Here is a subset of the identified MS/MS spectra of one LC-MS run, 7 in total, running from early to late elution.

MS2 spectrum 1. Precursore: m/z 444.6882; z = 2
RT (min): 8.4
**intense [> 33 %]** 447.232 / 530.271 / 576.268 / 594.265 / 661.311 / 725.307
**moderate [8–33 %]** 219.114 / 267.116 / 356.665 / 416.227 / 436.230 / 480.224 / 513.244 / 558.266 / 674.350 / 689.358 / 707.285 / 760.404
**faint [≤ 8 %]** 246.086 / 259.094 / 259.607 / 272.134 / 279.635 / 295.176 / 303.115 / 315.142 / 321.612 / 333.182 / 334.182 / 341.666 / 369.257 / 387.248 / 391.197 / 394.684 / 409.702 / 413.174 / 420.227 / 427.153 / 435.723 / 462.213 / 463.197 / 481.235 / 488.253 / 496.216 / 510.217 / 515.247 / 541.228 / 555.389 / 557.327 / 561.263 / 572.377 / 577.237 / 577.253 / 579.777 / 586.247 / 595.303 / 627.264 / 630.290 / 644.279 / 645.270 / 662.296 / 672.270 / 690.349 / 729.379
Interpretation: YMNM[Oxidation]TGR
Conf.: very strong
Matched intensity: 47%
Matched peaks: 267.12 -> a2, 333.18 -> y3, 416.23 -> y4-CH4SO, 462.21 -> y4-H2O, 463.20 -> y4-NH3, 480.22 -> y4, 530.27 -> y5-CH4SO, 577.24 -> y5-NH3, 594.27 -> y5, 661.31 -> y6-CH4SO, 707.29 -> y6-H2O, 725.31 -> y6

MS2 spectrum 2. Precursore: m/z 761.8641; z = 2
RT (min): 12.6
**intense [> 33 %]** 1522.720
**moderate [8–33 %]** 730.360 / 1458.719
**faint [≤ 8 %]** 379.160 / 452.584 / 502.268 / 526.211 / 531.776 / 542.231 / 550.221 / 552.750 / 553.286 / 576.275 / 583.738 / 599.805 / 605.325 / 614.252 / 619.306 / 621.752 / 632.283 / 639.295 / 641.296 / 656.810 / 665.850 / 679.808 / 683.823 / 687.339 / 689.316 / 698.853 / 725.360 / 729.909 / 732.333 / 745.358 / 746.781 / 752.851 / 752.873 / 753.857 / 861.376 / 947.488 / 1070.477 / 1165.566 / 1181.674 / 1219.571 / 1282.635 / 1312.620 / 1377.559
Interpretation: ELDAM[Oxidation]REGSNSGLK
Conf.: strong
Matched intensity: 58%
Matched peaks: 605.33 -> y6, 632.28 -> y12-NH3^2, 679.81 -> b13-H2O^2, 732.33 -> b6, 752.85 -> parent-H2O^2, 861.38 -> b7, 947.49 -> y9, 1165.57 -> y11, 1312.62 -> b13-CH4SO, 1522.72 -> parent

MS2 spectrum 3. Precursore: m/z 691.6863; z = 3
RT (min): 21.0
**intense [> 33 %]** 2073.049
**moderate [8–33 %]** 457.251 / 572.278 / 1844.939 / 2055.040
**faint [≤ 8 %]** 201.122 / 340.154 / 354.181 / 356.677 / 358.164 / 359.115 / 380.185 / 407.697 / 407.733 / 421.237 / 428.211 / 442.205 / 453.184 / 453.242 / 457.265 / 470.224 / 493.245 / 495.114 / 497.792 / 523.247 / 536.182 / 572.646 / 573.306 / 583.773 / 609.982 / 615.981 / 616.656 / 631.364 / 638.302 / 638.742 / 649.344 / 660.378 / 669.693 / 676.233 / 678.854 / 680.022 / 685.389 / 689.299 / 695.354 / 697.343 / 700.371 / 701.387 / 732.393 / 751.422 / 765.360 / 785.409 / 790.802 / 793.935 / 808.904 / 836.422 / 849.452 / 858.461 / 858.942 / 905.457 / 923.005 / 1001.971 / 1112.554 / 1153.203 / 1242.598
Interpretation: EVEESKTTALGDLKDPNAR
Conf.: strong
Matched intensity: 53%
Matched peaks: 201.12 -> a2, 340.15 -> b3-H2O, 358.16 -> b3, 457.25 -> y4, 572.28 -> y5, 700.37 -> y6, 785.41 -> y15-NH3^2, 793.94 -> y15^2, 808.90 -> b15^2, 849.45 -> y16-H2O^2, 858.46 -> y16^2, 905.46 -> b17-H2O^2, 1242.60 -> b12-H2O, 1844.94 -> y17, 2073.05 -> parent

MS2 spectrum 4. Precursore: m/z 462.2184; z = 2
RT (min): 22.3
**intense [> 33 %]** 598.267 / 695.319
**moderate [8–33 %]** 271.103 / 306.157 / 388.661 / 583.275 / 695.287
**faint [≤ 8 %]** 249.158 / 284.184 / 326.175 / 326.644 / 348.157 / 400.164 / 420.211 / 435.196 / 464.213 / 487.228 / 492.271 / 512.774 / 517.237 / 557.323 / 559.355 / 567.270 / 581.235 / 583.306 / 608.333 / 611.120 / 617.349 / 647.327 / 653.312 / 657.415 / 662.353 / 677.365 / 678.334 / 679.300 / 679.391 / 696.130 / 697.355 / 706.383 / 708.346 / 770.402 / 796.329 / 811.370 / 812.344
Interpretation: LDPYEMR
Conf.: strong
Matched intensity: 51%
Matched peaks: 306.16 -> y2, 326.18 -> b3, 348.16 -> y5^2, 435.20 -> y3, 581.24 -> y4-NH3, 598.27 -> y4, 695.32 -> y5

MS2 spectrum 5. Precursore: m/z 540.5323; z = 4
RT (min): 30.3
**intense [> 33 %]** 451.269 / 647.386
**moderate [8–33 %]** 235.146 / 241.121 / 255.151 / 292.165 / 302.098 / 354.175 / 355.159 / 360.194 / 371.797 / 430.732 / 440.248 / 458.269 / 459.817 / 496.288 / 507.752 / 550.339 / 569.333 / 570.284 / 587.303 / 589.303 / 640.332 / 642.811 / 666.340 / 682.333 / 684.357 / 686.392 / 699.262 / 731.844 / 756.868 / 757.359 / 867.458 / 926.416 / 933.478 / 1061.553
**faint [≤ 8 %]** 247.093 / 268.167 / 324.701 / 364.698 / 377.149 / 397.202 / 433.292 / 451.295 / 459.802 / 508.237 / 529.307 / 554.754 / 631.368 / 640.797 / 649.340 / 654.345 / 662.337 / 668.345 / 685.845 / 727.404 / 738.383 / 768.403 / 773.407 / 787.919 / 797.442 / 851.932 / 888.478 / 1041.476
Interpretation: DLTKEPLGEDKDGNPVYLR
Conf.: very strong
Matched intensity: 50%
Matched peaks: 268.17 -> int(PLG), 302.10 -> int(GED), 360.19 -> int(PVY), 440.25 -> b4-H2O, 451.27 -> y3, 458.27 -> b4, 550.34 -> y4, 570.28 -> b16^3, 587.30 -> b5, 640.33 -> int(PLGEDK), 647.39 -> y5, 662.34 -> b18^3, 666.34 -> b6-H2O, 684.36 -> b6, 738.38 -> y13^2, 756.87 -> b14^2, 797.44 -> b7, 933.48 -> y8, 1061.55 -> y9

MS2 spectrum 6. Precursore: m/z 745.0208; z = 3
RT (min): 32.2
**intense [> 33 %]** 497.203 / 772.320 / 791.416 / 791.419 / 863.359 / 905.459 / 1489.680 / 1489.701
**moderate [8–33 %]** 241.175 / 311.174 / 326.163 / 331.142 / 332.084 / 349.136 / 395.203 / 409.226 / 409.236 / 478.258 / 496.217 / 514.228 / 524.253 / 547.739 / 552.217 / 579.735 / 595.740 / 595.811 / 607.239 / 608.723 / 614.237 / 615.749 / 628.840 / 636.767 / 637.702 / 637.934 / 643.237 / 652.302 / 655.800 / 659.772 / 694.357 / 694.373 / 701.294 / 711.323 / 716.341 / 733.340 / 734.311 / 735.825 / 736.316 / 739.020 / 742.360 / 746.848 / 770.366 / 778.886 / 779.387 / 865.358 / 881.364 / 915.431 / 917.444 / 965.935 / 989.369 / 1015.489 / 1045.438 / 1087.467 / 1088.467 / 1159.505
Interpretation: QAANEYGFYANVNPAVDHPR
Conf.: strong
Matched intensity: 25%
Matched peaks: 311.17 -> int(VNP), 409.23 -> y3, 496.22 -> b5-H2O, 497.20 -> b5-NH3, 514.23 -> b5, 524.25 -> y4, 694.36 -> y6, 734.31 -> b7, 739.02 -> parent-H2O^3, 770.37 -> y14-NH3^2, 778.89 -> y14^2, 791.42 -> y7, 863.36 -> b8-H2O, 881.36 -> b8, 905.46 -> y8

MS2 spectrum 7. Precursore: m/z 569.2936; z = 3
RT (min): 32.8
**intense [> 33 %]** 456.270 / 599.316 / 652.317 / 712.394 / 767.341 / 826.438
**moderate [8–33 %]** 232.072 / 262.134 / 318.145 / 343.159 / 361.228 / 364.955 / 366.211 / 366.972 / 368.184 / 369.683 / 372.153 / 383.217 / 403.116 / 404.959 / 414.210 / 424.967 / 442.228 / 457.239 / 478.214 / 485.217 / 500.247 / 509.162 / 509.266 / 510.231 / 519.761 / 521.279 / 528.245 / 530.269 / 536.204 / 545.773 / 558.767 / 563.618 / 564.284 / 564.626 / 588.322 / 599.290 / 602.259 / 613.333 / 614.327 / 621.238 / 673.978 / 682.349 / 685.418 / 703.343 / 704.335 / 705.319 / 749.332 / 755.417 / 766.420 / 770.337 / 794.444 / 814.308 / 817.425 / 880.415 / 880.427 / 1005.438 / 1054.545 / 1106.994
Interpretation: VKDAAGGLNIDMNM[Oxidation]LK
Conf.: strong
Matched intensity: 46%
Matched peaks: 318.15 -> y5-NH3^2, 343.16 -> int(NID), 521.28 -> y4, 545.77 -> y9-NH3^2, 563.62 -> parent-NH3^3, 588.32 -> y5-CH4SO, 599.32 -> b7, 652.32 -> y5, 682.35 -> y13^2, 703.34 -> y6-CH4SO, 712.39 -> b8, 749.33 -> y6-H2O, 767.34 -> y6, 826.44 -> b9, 880.43 -> y7, 1054.55 -> b11

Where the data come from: The sample was obtained from Brucella abortus. The study characterises Mpc, a lipid transport complex with homology to the Mla and Pqi systems, in Brucella abortus, looking at its roles in envelope stress tolerance, macrophage survival and outer membrane vesicle lipid composition. This proteomics dataset is a Strep-tag pull-down of MpcA from a strain carrying chromosomal MpcA-StrepTag, used to identify its interaction partners. The sample: material: cell lysate; extract: Strep-tag affinity pull-down of MpcA (MagStrep XT beads). Proteins were cut into peptides with trypsin. Instrument: timsTOF Pro.